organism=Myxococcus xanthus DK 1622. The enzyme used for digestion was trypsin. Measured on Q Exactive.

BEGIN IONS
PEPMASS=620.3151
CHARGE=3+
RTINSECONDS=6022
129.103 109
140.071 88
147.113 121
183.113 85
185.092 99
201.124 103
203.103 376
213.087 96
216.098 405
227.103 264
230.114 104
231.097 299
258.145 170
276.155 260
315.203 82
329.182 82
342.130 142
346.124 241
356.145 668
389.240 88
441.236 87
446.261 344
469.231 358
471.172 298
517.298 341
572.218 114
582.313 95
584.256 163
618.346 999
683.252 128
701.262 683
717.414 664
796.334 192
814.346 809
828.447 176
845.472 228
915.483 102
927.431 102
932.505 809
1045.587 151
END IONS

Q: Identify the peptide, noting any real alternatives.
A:
1. TEDPEEIISQVTAGIEK - 99%

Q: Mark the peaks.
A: {"y1-H2O": 129.103, "y1": 147.113, "int(IS-H2O)": 183.113, "int(IS)": 201.124, "a2": 203.103, "b2-H2O": 213.087, "int(SQ)": 216.098, "int(PE)": 227.103, "int(TAG)": 230.114, "b2": 231.097, "y2-H2O": 258.145, "y2": 276.155, "int(ISQ)": 329.182, "int(EDP)": 342.130, "b3": 346.124, "int(PEE)": 356.145, "y3": 389.240, "y4": 446.261, "int(PEEI)": 469.231, "int(EDPE)": 471.172, "y5": 517.298, "b5": 572.218, "int(PEEII)": 582.313, "y6": 618.346, "b6-H2O": 683.252, "b6": 701.262, "y7": 717.414, "b7-H2O": 796.334, "b7": 814.346, "y8-NH3": 828.447, "y8": 845.472, "y9-NH3": 915.483, "b8": 927.431, "y9": 932.505, "y10": 1045.587}

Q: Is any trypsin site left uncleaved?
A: The peptide contains none.